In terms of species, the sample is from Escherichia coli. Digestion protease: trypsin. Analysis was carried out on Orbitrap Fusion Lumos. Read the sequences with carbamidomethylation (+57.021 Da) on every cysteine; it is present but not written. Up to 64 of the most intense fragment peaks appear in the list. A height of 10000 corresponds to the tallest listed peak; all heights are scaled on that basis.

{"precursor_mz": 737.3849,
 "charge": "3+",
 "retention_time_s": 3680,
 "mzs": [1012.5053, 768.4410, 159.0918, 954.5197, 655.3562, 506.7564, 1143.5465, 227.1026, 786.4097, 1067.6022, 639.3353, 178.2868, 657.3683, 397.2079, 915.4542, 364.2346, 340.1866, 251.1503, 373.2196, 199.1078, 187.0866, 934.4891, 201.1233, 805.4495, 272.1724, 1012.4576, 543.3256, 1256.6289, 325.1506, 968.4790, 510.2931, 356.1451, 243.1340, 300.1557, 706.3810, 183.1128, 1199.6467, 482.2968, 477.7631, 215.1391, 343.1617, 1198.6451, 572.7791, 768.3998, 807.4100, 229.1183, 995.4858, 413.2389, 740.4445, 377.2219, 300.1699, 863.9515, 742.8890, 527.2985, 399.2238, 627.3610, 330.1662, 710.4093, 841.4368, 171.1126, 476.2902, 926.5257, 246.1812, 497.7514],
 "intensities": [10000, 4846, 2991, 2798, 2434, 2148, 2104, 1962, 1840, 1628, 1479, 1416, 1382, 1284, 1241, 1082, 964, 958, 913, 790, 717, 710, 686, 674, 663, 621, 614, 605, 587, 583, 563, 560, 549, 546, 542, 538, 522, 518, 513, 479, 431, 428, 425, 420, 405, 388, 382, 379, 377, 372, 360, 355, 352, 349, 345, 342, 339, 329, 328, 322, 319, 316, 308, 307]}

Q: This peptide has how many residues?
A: It has 18 residues.

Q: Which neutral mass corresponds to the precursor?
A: Result 2209.133 Da; calc: (m/z − 1.00728) × 3.

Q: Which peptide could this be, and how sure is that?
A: LHLYQIWIMPEENGITPR, probability 99%

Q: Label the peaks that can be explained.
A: 272.1724 y(2) +PR, 373.2196 y(3) +T, 543.3256 y(5) +GI, 657.3683 y(6) +N, 786.4097 y(7) +E, 915.4542 y(8) +E, 1012.5053 y(9) +P, 506.7564 y(9)(2+), 1143.5465 y(10) +M, 1256.6289 y(11) +I, 251.1503 b(2) +LH, 364.2346 b(3) +L, 527.2985 b(4) +Y, 655.3562 b(5) +Q, 768.4410 b(6) +I, 954.5197 b(7) +W, 477.7631 b(7)(2+), 1067.6022 b(8) +I, 1198.6451 b(9) +M, 768.3998 y(7)-18, 995.4858 y(9)-17, 497.7514 y(9)-18(2+), 627.3610 a(5), 740.4445 a(6), 926.5257 a(7), 171.1126 int. GI, 199.1078 int. TP, 215.1391 int. IT, 227.1026 int. PE, 300.1699 int. IW, 356.1451 int. PEE, 159.0918 imm W, 1199.6467 b(9)+i

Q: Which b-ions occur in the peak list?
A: b2, b3, b4, b5, b6, b7, b8 and b9.